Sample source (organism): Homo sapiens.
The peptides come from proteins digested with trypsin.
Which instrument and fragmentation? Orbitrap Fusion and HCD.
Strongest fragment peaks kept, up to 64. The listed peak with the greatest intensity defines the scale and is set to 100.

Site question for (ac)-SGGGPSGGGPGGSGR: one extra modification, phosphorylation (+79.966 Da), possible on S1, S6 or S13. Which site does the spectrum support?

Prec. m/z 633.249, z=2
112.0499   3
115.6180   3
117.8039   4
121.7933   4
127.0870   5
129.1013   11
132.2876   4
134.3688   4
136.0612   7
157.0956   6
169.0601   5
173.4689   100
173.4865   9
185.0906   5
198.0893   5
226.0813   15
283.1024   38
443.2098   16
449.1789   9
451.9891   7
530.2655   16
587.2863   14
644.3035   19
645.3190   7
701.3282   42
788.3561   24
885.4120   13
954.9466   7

The signal assigned to y11^2+ at 443.2098, y10 at 788.3561 and y11 at 885.4120 is compatible with S1 and not with S6. Judged by y8 at 644.3035, y9 at 701.3282 and y10 at 788.3561, the fit is to S1 and not to S13. It sits on S1: (ac)-S(ph)GGGPSGGGPGGSGR.

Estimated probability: 99%
Labelled peaks:
m/z 157.0956: internal PS-CO
m/z 169.0601: b2-H3PO4
m/z 185.0906: internal PS
m/z 226.0813: b3-H3PO4
m/z 283.1024: b4-H3PO4
m/z 443.2098: y11^2+
m/z 530.2655: y6
m/z 587.2863: y7
m/z 644.3035: y8
m/z 701.3282: y9
m/z 788.3561: y10
m/z 885.4120: y11